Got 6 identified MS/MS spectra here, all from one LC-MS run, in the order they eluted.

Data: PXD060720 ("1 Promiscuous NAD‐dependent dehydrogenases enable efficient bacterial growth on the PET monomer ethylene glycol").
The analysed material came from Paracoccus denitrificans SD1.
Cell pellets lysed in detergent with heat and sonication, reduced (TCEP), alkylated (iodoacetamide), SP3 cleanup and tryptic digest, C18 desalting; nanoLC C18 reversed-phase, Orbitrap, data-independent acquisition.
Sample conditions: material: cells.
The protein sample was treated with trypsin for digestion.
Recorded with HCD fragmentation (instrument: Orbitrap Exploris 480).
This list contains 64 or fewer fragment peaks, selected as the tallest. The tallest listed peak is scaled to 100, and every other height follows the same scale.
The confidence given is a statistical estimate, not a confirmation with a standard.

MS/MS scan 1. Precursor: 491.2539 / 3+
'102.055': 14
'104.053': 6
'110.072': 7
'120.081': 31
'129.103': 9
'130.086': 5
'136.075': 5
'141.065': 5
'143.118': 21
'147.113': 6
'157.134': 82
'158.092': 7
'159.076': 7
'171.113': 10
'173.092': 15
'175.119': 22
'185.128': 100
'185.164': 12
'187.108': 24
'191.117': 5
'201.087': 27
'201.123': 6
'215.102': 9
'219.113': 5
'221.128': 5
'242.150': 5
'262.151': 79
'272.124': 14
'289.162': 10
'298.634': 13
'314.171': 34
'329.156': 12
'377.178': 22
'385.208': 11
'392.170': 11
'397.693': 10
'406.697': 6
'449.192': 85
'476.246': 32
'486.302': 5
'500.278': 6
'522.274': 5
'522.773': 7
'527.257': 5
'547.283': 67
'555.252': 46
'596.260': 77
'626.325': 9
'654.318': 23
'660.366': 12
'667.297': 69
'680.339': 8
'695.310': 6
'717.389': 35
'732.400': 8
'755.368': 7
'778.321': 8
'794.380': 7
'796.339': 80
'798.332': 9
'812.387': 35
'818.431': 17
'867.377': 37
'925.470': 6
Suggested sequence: GRDPEVTGLAVDSR
Estimated confidence: near certain, 99%
Mods: none
Chemical formula: C60H102N20O23
Backbone bonds with an ion: 10 of 13
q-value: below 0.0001
Protein match: UDP-N-acetylmuramoyl-L-alanyl-D-glutamate--2,6-diaminopimelate ligase (murE, A1AZK4)
Protein positions: 13-26
Fragment annotation:
'102.055': 14 [imm E]
'104.053': 6 [none]
'110.072': 7 [none]
'120.081': 31 [none]
'129.103': 9 [none]
'130.086': 5 [none]
'136.075': 5 [none]
'141.065': 5 [none]
'143.118': 21 [none]
'147.113': 6 [none]
'157.134': 82 [none]
'158.092': 7 [y1-NH3+]
'159.076': 7 [none]
'171.113': 10 [none]
'173.092': 15 [none]
'175.119': 22 [y1+]
'185.128': 100 [none]
'185.164': 12 [none]
'187.108': 24 [none]
'191.117': 5 [none]
'201.087': 27 [none]
'201.123': 6 [none]
'215.102': 9 [none]
'219.113': 5 [none]
'221.128': 5 [none]
'242.150': 5 [internal GLA]
'262.151': 79 [y2+]
'272.124': 14 [none]
'289.162': 10 [none]
'298.634': 13 [none]
'314.171': 34 [none]
'329.156': 12 [b3+]
'377.178': 22 [y3+]
'385.208': 11 [none]
'392.170': 11 [none]
'397.693': 10 [b8-H2O++]
'406.697': 6 [b8++]
'449.192': 85 [none]
'476.246': 32 [y4+]
'486.302': 5 [none]
'500.278': 6 [none]
'522.274': 5 [none]
'522.773': 7 [none]
'527.257': 5 [a5+]
'547.283': 67 [y5+]
'555.252': 46 [b5+]
'596.260': 77 [none]
'626.325': 9 [a6+]
'654.318': 23 [b6+]
'660.366': 12 [y6+]
'667.297': 69 [none]
'680.339': 8 [none]
'695.310': 6 [none]
'717.389': 35 [y7+]
'732.400': 8 [none]
'755.368': 7 [b7+]
'778.321': 8 [none]
'794.380': 7 [b8-H2O+]
'796.339': 80 [none]
'798.332': 9 [none]
'812.387': 35 [b8+]
'818.431': 17 [y8+]
'867.377': 37 [none]
'925.470': 6 [b9+]

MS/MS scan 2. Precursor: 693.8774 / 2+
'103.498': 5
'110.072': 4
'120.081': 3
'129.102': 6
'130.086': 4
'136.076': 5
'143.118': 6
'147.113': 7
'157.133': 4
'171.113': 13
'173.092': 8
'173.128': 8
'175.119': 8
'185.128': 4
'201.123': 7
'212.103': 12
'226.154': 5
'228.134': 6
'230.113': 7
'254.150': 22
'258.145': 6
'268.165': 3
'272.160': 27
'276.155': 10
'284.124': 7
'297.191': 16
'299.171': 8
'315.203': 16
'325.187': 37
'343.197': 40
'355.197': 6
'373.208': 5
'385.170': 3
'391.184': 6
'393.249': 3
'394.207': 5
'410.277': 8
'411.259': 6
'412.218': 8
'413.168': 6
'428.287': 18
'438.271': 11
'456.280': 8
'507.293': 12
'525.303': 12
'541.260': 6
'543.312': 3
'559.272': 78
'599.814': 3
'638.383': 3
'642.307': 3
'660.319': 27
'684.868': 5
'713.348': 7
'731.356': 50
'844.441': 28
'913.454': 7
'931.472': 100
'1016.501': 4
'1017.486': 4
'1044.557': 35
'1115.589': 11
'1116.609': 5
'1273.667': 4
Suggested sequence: VTAALRDGELWR
Estimated confidence: very likely, 90%
Mods: none
Chemical formula: C61H99N19O18
Backbone bonds with an ion: 5 of 11
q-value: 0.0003
Protein match: Glycerol-3-phosphate dehydrogenase (DI616_07525, A0A533I858)
Protein positions: 203-214
Fragment annotation:
'103.498': 5 [none]
'110.072': 4 [none]
'120.081': 3 [none]
'129.102': 6 [none]
'130.086': 4 [none]
'136.076': 5 [none]
'143.118': 6 [none]
'147.113': 7 [none]
'157.133': 4 [internal AL-CO]
'171.113': 13 [none]
'173.092': 8 [internal TA]
'173.128': 8 [a2+]
'175.119': 8 [y1+]
'185.128': 4 [internal AL]
'201.123': 7 [b2+]
'212.103': 12 [none]
'226.154': 5 [none]
'228.134': 6 [none]
'230.113': 7 [none]
'254.150': 22 [b3-H2O+]
'258.145': 6 [none]
'268.165': 3 [none]
'272.160': 27 [b3+]
'276.155': 10 [none]
'284.124': 7 [none]
'297.191': 16 [none]
'299.171': 8 [none]
'315.203': 16 [a4+]
'325.187': 37 [b4-H2O+]
'343.197': 40 [b4+]
'355.197': 6 [none]
'373.208': 5 [none]
'385.170': 3 [none]
'391.184': 6 [none]
'393.249': 3 [none]
'394.207': 5 [none]
'410.277': 8 [none]
'411.259': 6 [none]
'412.218': 8 [none]
'413.168': 6 [none]
'428.287': 18 [a5+]
'438.271': 11 [b5-H2O+]
'456.280': 8 [b5+]
'507.293': 12 [none]
'525.303': 12 [none]
'541.260': 6 [none]
'543.312': 3 [none]
'559.272': 78 [none]
'599.814': 3 [none]
'638.383': 3 [none]
'642.307': 3 [none]
'660.319': 27 [none]
'684.868': 5 [p-H2O++]
'713.348': 7 [none]
'731.356': 50 [none]
'844.441': 28 [none]
'913.454': 7 [y7-H2O+]
'931.472': 100 [y7+]
'1016.501': 4 [none]
'1017.486': 4 [none]
'1044.557': 35 [y8+]
'1115.589': 11 [y9+]
'1116.609': 5 [none]
'1273.667': 4 [none]

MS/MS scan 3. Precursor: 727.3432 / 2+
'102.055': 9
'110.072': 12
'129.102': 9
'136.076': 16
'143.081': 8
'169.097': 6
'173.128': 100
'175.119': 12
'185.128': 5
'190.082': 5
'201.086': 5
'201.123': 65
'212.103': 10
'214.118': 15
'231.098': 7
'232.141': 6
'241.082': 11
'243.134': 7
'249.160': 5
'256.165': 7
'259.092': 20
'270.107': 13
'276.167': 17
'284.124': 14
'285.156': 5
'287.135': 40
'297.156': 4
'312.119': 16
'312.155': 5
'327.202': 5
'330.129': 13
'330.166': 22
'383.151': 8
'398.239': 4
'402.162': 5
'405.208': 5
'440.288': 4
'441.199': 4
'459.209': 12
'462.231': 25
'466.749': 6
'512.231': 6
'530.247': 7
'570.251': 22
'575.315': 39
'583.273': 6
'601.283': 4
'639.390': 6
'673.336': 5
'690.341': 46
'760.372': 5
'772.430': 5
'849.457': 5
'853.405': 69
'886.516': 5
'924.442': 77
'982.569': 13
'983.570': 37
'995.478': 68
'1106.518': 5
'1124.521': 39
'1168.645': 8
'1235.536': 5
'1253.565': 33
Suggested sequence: SLEEAAYDLGETR
Estimated confidence: near certain, 99%
Mods: none
Chemical formula: C61H96N16O25
Backbone bonds with an ion: 11 of 12
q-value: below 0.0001
Protein match: Binding-protein-dependent transport systems inner membrane component (Pden_4067, A1B9D9)
Protein positions: 157-169
Fragment annotation:
'102.055': 9 [imm E]
'110.072': 12 [none]
'129.102': 9 [none]
'136.076': 16 [imm Y]
'143.081': 8 [internal AA]
'169.097': 6 [none]
'173.128': 100 [a2+]
'175.119': 12 [y1+]
'185.128': 5 [none]
'190.082': 5 [none]
'201.086': 5 [internal EA]
'201.123': 65 [b2+]
'212.103': 10 [none]
'214.118': 15 [none]
'231.098': 7 [internal ET]
'232.141': 6 [none]
'241.082': 11 [internal EE-H2O]
'243.134': 7 [internal LE]
'249.160': 5 [none]
'256.165': 7 [none]
'259.092': 20 [internal EE]
'270.107': 13 [none]
'276.167': 17 [y2+]
'284.124': 14 [none]
'285.156': 5 [none]
'287.135': 40 [none]
'297.156': 4 [none]
'312.119': 16 [internal EEA-H2O]
'312.155': 5 [b3-H2O+]
'327.202': 5 [none]
'330.129': 13 [internal EEA]
'330.166': 22 [b3+]
'383.151': 8 [none]
'398.239': 4 [none]
'402.162': 5 [none]
'405.208': 5 [y3+]
'440.288': 4 [none]
'441.199': 4 [b4-H2O+]
'459.209': 12 [b4+]
'462.231': 25 [y4+]
'466.749': 6 [none]
'512.231': 6 [b5-H2O+]
'530.247': 7 [b5+]
'570.251': 22 [none]
'575.315': 39 [y5+]
'583.273': 6 [b6-H2O+]
'601.283': 4 [b6+]
'639.390': 6 [none]
'673.336': 5 [none]
'690.341': 46 [y6+]
'760.372': 5 [none]
'772.430': 5 [none]
'849.457': 5 [none]
'853.405': 69 [y7+]
'886.516': 5 [none]
'924.442': 77 [y8+]
'982.569': 13 [none]
'983.570': 37 [none]
'995.478': 68 [y9+]
'1106.518': 5 [y10-H2O+]
'1124.521': 39 [y10+]
'1168.645': 8 [none]
'1235.536': 5 [none]
'1253.565': 33 [y11+]

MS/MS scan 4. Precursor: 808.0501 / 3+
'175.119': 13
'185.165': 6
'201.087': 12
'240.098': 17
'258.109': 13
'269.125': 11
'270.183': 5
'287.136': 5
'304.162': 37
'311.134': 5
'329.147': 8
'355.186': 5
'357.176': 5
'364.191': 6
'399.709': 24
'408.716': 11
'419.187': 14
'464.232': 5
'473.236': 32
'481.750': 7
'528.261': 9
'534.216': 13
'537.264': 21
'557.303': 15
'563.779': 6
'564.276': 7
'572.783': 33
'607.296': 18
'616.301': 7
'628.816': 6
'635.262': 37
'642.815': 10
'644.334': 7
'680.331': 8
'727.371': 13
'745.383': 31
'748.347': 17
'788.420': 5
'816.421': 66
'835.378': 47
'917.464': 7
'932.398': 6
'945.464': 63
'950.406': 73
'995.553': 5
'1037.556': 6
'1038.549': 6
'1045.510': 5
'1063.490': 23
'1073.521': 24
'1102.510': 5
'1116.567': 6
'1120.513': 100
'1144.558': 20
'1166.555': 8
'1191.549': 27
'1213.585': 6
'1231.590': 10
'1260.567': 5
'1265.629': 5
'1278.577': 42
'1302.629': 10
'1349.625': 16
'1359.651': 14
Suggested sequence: RLTADSTAEQASAGLDSLTDDER
Estimated confidence: near certain, 99%
Mods: none
Chemical formula: C96H160N30O43
Backbone bonds with an ion: 18 of 22
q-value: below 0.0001
Protein match: Chitooligosaccharide deacetylase (Pden_3795, A1B8L7)
Protein positions: 380-402
Fragment annotation:
'175.119': 13 [y1+]
'185.165': 6 [none]
'201.087': 12 [internal AE]
'240.098': 17 [internal EQ-H2O]
'258.109': 13 [internal EQ]
'269.125': 11 [none]
'270.183': 5 [none]
'287.136': 5 [y2-NH3+]
'304.162': 37 [y2+]
'311.134': 5 [internal AEQ-H2O]
'329.147': 8 [internal AEQ]
'355.186': 5 [none]
'357.176': 5 [internal AGLD]
'364.191': 6 [b7-H2O++]
'399.709': 24 [b8-H2O++]
'408.716': 11 [b8++]
'419.187': 14 [y3+]
'464.232': 5 [b9-H2O++]
'473.236': 32 [b9++]
'481.750': 7 [none]
'528.261': 9 [b10-H2O++]
'534.216': 13 [y4+]
'537.264': 21 [b10++]
'557.303': 15 [b5+]
'563.779': 6 [b11-H2O++]
'564.276': 7 [b11-H2O++ isotope]
'572.783': 33 [b11++]
'607.296': 18 [b12-H2O++]
'616.301': 7 [b12++]
'628.816': 6 [none]
'635.262': 37 [y5+]
'642.815': 10 [b13-H2O++]
'644.334': 7 [b6+]
'680.331': 8 [b14++]
'727.371': 13 [b7-H2O+]
'745.383': 31 [b7+]
'748.347': 17 [y6+]
'788.420': 5 [none]
'816.421': 66 [b8+]
'835.378': 47 [y7+]
'917.464': 7 [a9+]
'932.398': 6 [y8-H2O+]
'945.464': 63 [b9+]
'950.406': 73 [y8+]
'995.553': 5 [none]
'1037.556': 6 [none]
'1038.549': 6 [none]
'1045.510': 5 [none]
'1063.490': 23 [y9+]
'1073.521': 24 [b10+]
'1102.510': 5 [y10-H2O+]
'1116.567': 6 [a11+]
'1120.513': 100 [y10+]
'1144.558': 20 [b11+]
'1166.555': 8 [none]
'1191.549': 27 [y11+]
'1213.585': 6 [b12-H2O+]
'1231.590': 10 [b12+]
'1260.567': 5 [y12-H2O+]
'1265.629': 5 [none]
'1278.577': 42 [y12+]
'1302.629': 10 [b13+]
'1349.625': 16 [y13+]
'1359.651': 14 [b14+]

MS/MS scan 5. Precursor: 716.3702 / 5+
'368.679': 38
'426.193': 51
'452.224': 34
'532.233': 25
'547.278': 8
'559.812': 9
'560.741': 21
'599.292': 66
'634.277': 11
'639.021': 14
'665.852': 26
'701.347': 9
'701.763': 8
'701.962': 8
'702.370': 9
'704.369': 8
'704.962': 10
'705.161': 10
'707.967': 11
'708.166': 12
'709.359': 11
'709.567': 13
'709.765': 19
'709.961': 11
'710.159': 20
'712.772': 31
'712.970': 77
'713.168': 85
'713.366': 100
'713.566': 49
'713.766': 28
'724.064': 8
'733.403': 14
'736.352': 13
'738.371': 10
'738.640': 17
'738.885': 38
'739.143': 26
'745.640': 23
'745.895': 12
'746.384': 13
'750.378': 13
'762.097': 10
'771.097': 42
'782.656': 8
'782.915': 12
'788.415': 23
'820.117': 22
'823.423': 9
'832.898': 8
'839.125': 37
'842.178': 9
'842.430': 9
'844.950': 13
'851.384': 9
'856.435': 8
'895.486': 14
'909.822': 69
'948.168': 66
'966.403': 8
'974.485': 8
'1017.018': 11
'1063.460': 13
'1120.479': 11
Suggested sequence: GRGEAAVLAHRPDAMILRPSVIFGPDDHFYNR
Estimated confidence: very likely, 90%
Mods: none
Chemical formula: C159H245N49O44S
Backbone bonds with an ion: 13 of 31
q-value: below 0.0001
Protein match: NAD-dependent epimerase/dehydratase (Pden_0492, A1AZB0)
Protein positions: 135-166
Fragment annotation:
'368.679': 38 [y5++]
'426.193': 51 [y6++]
'452.224': 34 [y3+]
'532.233': 25 [y8++]
'547.278': 8 [none]
'559.812': 9 [b11++]
'560.741': 21 [y9++]
'599.292': 66 [y4+]
'634.277': 11 [y10++]
'639.021': 14 [b18+++]
'665.852': 26 [b13++]
'701.347': 9 [none]
'701.763': 8 [none]
'701.962': 8 [none]
'702.370': 9 [none]
'704.369': 8 [none]
'704.962': 10 [y31^5]
'705.161': 10 [y31^5 isotope]
'707.967': 11 [none]
'708.166': 12 [none]
'709.359': 11 [none]
'709.567': 13 [none]
'709.765': 19 [none]
'709.961': 11 [none]
'710.159': 20 [none]
'712.772': 31 [p-H2O^5]
'712.970': 77 [p-NH3^5]
'713.168': 85 [p-NH3^5 isotope]
'713.366': 100 [p-NH3^5 2nd isotope]
'713.566': 49 [p-NH3^5 3rd isotope]
'713.766': 28 [none]
'724.064': 8 [none]
'733.403': 14 [b21+++]
'736.352': 13 [y5+]
'738.371': 10 [none]
'738.640': 17 [none]
'738.885': 38 [none]
'739.143': 26 [none]
'745.640': 23 [none]
'745.895': 12 [none]
'746.384': 13 [none]
'750.378': 13 [none]
'762.097': 10 [none]
'771.097': 42 [b22+++]
'782.656': 8 [none]
'782.915': 12 [none]
'788.415': 23 [none]
'820.117': 22 [b23+++]
'823.423': 9 [none]
'832.898': 8 [none]
'839.125': 37 [b24+++]
'842.178': 9 [none]
'842.430': 9 [none]
'844.950': 13 [none]
'851.384': 9 [y6+]
'856.435': 8 [none]
'895.486': 14 [none]
'909.822': 69 [b26+++]
'948.168': 66 [b27+++]
'966.403': 8 [y7+]
'974.485': 8 [none]
'1017.018': 11 [none]
'1063.460': 13 [y8+]
'1120.479': 11 [y9+]

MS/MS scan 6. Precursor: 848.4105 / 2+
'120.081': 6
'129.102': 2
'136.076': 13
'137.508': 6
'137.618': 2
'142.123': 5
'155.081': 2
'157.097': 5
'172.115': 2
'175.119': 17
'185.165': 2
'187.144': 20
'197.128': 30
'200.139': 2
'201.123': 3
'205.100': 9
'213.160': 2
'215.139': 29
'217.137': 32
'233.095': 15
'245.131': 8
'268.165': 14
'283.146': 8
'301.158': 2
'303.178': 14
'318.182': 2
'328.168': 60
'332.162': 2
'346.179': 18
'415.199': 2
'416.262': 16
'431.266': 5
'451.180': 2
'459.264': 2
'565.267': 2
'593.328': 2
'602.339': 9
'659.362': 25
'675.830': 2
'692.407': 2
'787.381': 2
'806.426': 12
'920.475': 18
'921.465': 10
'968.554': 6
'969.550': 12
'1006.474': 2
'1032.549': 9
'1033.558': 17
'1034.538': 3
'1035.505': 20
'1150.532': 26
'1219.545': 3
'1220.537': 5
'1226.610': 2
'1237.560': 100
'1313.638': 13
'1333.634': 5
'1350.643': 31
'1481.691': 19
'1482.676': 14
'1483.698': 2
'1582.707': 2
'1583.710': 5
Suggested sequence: ITMISDDNFGWLQR
Estimated confidence: near certain, 99%
Mods: none
Chemical formula: C75H114N20O23S
Backbone bonds with an ion: 12 of 13
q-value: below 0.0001
Protein match: Phytase-like domain-containing protein (Pden_2660, A1B5F3)
Protein positions: 299-312
Fragment annotation:
'120.081': 6 [imm F]
'129.102': 2 [none]
'136.076': 13 [none]
'137.508': 6 [none]
'137.618': 2 [none]
'142.123': 5 [none]
'155.081': 2 [none]
'157.097': 5 [none]
'172.115': 2 [none]
'175.119': 17 [y1+]
'185.165': 2 [none]
'187.144': 20 [a2+]
'197.128': 30 [b2-H2O+]
'200.139': 2 [none]
'201.123': 3 [internal IS]
'205.100': 9 [internal TM-CO]
'213.160': 2 [none]
'215.139': 29 [b2+]
'217.137': 32 [internal MI-CO]
'233.095': 15 [internal TM]
'245.131': 8 [internal MI]
'268.165': 14 [none]
'283.146': 8 [none]
'301.158': 2 [none]
'303.178': 14 [y2+]
'318.182': 2 [a3+]
'328.168': 60 [b3-H2O+]
'332.162': 2 [internal MIS]
'346.179': 18 [b3+]
'415.199': 2 [none]
'416.262': 16 [y3+]
'431.266': 5 [a4+]
'451.180': 2 [none]
'459.264': 2 [b4+]
'565.267': 2 [none]
'593.328': 2 [none]
'602.339': 9 [y4+]
'659.362': 25 [y5+]
'675.830': 2 [y11++]
'692.407': 2 [none]
'787.381': 2 [none]
'806.426': 12 [y6+]
'920.475': 18 [y7+]
'921.465': 10 [none]
'968.554': 6 [none]
'969.550': 12 [none]
'1006.474': 2 [none]
'1032.549': 9 [none]
'1033.558': 17 [none]
'1034.538': 3 [none]
'1035.505': 20 [y8+]
'1150.532': 26 [y9+]
'1219.545': 3 [y10-H2O+]
'1220.537': 5 [y10-NH3+]
'1226.610': 2 [none]
'1237.560': 100 [y10+]
'1313.638': 13 [none]
'1333.634': 5 [none]
'1350.643': 31 [y11+]
'1481.691': 19 [y12+]
'1482.676': 14 [none]
'1483.698': 2 [none]
'1582.707': 2 [none]
'1583.710': 5 [none]